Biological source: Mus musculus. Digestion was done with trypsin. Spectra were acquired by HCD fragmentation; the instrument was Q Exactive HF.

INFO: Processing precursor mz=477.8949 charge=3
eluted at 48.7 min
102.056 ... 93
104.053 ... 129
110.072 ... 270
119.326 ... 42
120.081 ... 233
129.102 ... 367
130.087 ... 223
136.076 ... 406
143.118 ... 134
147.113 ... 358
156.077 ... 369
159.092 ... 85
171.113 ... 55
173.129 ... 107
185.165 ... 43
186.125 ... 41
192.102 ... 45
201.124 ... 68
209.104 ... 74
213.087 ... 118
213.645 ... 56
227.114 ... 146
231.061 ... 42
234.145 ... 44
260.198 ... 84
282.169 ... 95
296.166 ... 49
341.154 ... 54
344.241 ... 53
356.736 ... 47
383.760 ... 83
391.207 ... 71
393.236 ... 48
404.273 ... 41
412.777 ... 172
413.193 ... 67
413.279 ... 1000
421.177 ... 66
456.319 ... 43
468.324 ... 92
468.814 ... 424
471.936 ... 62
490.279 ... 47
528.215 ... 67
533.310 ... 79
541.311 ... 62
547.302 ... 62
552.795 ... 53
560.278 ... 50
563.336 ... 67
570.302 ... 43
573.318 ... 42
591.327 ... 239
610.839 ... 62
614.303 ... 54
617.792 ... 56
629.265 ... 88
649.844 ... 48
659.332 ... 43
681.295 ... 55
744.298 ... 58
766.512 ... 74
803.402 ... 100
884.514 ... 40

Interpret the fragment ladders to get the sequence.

For precursor m/z 477.8949 and charge 3+: neutral mass 1430.663 Da.

y ions: C-terminus first, starting mass water plus a proton (19.018):
y1 156.077: +137.059 = H
y2 227.114: +71.037 = A
y3 413.193: +186.079 = W
y4 528.215: +115.022 = D
y5 629.265: +101.050 = T
y6 744.298: +115.033 = D
From the final y ion to the full peptide (MH+): 687.37 = residues not identified by this step

From a start of one proton (1.007), the b ions read from the N-terminal end:
b ion 391.207: +390.200 = residues not identified by this step
b ion 490.279: +99.072 = V
b ion 591.327: +101.048 = T
b ion 803.402: +212.075 = tentatively D + P, order unknown

From b 591.327, y 744.298 and the neutral mass: 97.05 = P

So far the sequence reads <gap 390.200>VTPDTDWAH, with masses in place of the unread parts.

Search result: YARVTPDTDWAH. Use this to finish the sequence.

Gap 390.200 -> YAR (390.202)
Total: 1430.658 Da calculated, 1430.663 Da from the precursor.

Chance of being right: 0.99
Identified fragments:
156.08: y1
227.11: y2
413.19: y3
528.22: y4
629.27: y5
744.30: y6
421.18: y7++
391.21: b3
490.28: b4
591.33: b5
296.17: b5++
803.40: b7
209.10: y2-H2O
573.32: b5-H2O
110.07: Imm-H
136.08: Imm-Y
159.09: Imm-W